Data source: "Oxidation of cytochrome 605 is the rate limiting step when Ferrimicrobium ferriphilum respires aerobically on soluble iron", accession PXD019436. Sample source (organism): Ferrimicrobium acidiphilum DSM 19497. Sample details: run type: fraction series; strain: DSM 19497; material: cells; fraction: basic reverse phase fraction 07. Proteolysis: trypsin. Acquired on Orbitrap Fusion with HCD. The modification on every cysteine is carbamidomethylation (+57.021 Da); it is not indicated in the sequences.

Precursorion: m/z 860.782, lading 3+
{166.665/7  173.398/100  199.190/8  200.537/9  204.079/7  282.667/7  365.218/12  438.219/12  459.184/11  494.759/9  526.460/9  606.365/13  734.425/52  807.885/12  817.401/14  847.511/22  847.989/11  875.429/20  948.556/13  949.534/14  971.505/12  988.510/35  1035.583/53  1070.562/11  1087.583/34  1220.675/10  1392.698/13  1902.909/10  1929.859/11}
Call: YPNTTINAIVTGDGQSTLGALQAFK 0.90
Mods: none; Molecular formula: C114H182N30O38; Intensity explained: 54%; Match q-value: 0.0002; Source protein: Periplasmic binding protein domain-containing protein (FEAC_28220, A0A0D8FQN3); Species: Ferrimicrobium acidiphilum; Order not shown by the fragments: Y1-A8, G12-D13, G14-Q15, G19-A20, L21-Q22, A23-K25
Explained peaks: 365.218 = y3; 459.184 = b4-NH3; 606.365 = y5; 734.425 = y7; 847.511 = y8; 875.429 = b8; 948.556 = y9; 988.510 = b9; 1035.583 = y10; 1070.562 = b10-NH3; 1087.583 = b10; 1220.675 = y12; 1392.698 = y14